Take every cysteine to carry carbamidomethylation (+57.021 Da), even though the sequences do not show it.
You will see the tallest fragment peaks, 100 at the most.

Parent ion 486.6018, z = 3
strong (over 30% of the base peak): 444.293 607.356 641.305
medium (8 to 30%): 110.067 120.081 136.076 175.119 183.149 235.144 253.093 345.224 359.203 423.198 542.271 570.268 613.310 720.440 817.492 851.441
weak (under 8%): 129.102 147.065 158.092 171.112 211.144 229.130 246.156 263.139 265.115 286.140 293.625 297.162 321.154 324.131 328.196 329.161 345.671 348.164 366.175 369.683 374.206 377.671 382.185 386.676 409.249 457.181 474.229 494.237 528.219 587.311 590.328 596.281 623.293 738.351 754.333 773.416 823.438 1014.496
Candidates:
1. HDLGFAPIYVVAR (confidence 99%)
Modifications: none; Theoretical neutral mass: 1456.7827 Da; Bonds covered: 11 of 12; From protein: Pentafunctional AROM polypeptide (SMACR_02366, A0A8S8ZL03); Position in protein: 1421-1433; Species: Sordaria macrospora; Neutral mass: 1456.784 Da; Order not shown by the fragments: H1-D2
Interpreted peaks:
- imm(F), 120.081
- imm(Y), 136.076
- y1-NH3, 158.092
- internal LG, 171.112
- y1, 175.119
- internal PI-CO, 183.149
- internal PI, 211.144
- y2-NH3, 229.130
- internal YV-CO, 235.144
- y2, 246.156
- b2, 253.093
- internal YV, 263.139
- internal DLG, 286.140
- b6++, 321.154
- y3-NH3, 328.196
- y3, 345.224
- b3-H2O, 348.164
- b3, 366.175
- b7++, 369.683
- internal PIY, 374.206
- y7++, 409.249
- b4, 423.198
- y4, 444.293
- a5, 542.271
- b5, 570.268
- y5-NH3, 590.328
- y5, 607.356
- a6, 613.310
- b6-H2O, 623.293
- b6, 641.305
- y6, 720.440
- b7, 738.351
- y7, 817.492
- b8, 851.441
- b9, 1014.496

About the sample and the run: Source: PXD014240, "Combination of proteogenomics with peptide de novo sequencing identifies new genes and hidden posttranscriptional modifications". The sample material stems from Sordaria macrospora. Sample details: strain: R19027 (wild type); genotype: wild type; genome: PRJNA391581; material: mycelium; time: 7 days; medium: BMM liquid medium; method: trypsin digestion, pH 8. Proteins were digested with trypsin.